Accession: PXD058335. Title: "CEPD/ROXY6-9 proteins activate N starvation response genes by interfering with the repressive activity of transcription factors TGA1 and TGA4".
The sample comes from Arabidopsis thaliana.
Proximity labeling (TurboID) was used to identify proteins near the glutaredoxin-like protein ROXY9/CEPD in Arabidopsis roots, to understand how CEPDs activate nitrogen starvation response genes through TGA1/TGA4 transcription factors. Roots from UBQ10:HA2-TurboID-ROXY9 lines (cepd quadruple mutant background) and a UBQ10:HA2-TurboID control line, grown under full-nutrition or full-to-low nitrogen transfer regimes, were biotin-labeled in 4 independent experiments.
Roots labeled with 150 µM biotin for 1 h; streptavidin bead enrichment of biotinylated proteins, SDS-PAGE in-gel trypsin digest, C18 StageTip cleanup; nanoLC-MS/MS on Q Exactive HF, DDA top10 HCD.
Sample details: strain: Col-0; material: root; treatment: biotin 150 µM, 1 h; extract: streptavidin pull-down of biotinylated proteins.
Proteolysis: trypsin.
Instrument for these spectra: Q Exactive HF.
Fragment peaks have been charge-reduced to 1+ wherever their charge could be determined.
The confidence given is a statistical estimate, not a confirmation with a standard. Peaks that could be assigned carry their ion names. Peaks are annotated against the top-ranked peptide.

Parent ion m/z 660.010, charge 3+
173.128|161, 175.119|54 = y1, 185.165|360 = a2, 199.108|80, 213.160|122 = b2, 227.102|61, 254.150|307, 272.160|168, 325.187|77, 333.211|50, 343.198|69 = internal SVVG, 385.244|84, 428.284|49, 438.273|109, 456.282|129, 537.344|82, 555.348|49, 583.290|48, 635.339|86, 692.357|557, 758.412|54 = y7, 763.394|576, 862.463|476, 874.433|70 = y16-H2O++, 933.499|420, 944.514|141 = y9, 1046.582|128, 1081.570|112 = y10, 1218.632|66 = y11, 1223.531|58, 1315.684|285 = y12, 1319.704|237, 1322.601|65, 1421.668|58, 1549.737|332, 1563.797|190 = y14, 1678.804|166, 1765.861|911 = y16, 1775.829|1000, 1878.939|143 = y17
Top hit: VLSDTFPHHSVVGIENAR
Confidence: confident, 99%
Formula: C87H136N26O27
Calculated mass: 1977.0068 Da
Backbone bonds with an ion: 9 of 17
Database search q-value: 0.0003
Measured neutral mass: 1977.008 Da